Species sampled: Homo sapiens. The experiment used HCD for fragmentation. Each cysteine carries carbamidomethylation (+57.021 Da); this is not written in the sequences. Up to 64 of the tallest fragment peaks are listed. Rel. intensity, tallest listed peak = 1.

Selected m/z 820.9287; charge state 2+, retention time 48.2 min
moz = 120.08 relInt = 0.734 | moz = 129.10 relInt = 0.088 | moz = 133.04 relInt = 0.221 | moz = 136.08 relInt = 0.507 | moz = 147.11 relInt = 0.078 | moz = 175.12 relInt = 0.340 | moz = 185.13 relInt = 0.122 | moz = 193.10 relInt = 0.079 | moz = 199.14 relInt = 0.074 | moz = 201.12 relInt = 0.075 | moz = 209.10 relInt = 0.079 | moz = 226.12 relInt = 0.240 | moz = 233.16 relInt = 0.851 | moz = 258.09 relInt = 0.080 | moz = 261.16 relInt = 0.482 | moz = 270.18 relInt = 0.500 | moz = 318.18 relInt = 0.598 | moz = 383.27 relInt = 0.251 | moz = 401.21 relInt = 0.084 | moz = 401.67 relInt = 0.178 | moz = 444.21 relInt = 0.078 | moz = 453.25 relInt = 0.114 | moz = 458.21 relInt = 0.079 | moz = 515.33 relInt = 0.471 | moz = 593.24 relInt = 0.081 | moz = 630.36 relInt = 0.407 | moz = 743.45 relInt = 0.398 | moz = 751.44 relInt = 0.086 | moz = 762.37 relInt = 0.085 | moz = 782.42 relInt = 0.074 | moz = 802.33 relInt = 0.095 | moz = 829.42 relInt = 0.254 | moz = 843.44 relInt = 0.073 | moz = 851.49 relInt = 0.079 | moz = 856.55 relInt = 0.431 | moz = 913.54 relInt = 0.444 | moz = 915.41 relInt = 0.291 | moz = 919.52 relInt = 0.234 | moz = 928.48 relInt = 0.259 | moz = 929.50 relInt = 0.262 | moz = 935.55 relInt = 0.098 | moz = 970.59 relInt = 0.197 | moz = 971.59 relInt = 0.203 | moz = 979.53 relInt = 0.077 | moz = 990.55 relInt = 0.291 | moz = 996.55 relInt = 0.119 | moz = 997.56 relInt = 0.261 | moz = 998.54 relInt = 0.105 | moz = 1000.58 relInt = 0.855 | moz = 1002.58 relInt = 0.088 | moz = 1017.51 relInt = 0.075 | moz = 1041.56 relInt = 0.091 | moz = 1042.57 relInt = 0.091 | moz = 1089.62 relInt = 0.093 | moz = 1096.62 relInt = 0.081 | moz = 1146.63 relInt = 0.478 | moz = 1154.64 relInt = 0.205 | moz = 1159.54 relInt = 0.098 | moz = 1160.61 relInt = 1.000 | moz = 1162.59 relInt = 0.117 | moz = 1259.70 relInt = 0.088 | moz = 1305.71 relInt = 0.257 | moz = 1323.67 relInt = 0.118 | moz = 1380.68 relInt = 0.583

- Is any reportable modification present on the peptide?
  No.

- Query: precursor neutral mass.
  First m/z − 1.00728, then × 2: 1639.843 Da.

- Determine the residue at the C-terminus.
  R, arginine.

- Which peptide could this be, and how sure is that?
  FLGYCSGLIDNLIR (99%)

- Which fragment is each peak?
  120.08: imm F | 133.04: imm C(cam) | 136.08: imm Y | 175.12: y1+ | 233.16: a2+ | 261.16: b2+ | 318.18: b3+ | 515.33: y4+ | 630.36: y5+ | 743.45: y6+ | 913.54: y8+ | 1000.58: y9+ | 1160.61: y10+ | 1323.67: y11+ | 1380.68: y12+

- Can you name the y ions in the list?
  y1, y4, y5, y6, y8, y9, y10, y11 and y12.

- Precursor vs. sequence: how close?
  Since the calculated m/z is 820.9269, the error works out to +2.2 ppm.

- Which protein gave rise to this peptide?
  NADH dehydrogenase [ubiquinone] 1 subunit C2 (NDUFC2, O95298), residues 35 to 48; number of other genes with the same peptide: 1.